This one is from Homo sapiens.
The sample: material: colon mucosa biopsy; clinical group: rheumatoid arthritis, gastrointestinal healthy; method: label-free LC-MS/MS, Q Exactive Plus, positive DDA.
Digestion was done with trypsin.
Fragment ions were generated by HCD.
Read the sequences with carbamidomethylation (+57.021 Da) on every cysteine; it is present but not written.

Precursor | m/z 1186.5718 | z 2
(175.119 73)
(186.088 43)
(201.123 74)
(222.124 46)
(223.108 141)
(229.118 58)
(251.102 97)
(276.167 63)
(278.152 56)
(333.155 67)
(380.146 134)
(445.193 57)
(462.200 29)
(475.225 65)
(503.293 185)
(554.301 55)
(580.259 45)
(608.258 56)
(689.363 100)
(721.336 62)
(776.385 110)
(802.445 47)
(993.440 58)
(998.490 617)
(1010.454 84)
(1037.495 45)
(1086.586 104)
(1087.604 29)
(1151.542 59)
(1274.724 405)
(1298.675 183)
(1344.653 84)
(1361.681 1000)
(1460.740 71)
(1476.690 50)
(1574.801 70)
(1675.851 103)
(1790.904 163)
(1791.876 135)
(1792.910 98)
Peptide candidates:
1. YAFGQETNVPLNNFSADQVTR picked at isotope +1, 90%
Calculated monoisotopic mass: 2370.1240 Da
Matched intensity: 46%
Bond coverage: 11 of 20
Protein: NADH dehydrogenase [ubiquinone] 1 alpha subcomplex subunit 2 (NDUFA2, O43678)
Taxon: Homo sapiens
Order not shown by the fragments: Y1-E6, P10-L11, N13-F14, A16-D17, Q18-V19
Explained peaks:
175.119 y1
186.088 int(GQ)
201.123 int(VT)
276.167 y2
333.155 int(FGQ)
462.200 int(FGQE)
503.293 y4
689.363 y6
776.385 y7
993.440 b9-17
1010.454 b9
1037.495 y9
1151.542 y10
1344.653 y12-17
1361.681 y12
1460.740 y13
1574.801 y14
1675.851 y15